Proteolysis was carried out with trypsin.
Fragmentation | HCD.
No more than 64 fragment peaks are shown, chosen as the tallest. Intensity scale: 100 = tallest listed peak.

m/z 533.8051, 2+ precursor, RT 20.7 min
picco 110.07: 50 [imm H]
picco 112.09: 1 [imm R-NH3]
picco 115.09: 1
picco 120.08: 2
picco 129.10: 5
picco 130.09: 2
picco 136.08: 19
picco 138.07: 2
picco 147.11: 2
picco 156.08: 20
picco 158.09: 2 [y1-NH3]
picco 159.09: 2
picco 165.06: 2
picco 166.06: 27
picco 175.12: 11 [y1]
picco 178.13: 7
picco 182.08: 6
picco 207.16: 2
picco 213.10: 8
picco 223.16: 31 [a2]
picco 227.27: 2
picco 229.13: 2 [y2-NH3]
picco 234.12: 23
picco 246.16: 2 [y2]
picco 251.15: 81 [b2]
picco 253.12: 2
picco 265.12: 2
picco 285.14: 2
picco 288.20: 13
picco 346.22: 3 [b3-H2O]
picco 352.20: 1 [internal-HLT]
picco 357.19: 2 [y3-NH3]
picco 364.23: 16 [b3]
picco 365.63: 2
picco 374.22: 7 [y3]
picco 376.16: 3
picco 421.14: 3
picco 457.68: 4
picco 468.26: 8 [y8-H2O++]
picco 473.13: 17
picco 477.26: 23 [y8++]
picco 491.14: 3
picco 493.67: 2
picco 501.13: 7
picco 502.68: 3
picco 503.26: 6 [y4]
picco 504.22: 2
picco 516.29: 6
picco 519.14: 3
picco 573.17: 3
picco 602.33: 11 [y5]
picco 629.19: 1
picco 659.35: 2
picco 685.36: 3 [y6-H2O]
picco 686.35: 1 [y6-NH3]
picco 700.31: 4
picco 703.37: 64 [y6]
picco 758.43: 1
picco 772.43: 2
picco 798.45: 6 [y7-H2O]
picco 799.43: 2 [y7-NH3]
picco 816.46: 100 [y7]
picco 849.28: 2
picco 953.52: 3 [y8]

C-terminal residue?
Arginine, written R.

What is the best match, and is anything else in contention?
LHLTVEQAR, 0.99

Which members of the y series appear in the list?
y1, y2, y3, y4, y5, y6, y7 and y8.

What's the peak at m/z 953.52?
You are looking at y8 at m/z 953.52, which corresponds to the last 8 residues (HLTVEQAR), charge 1+.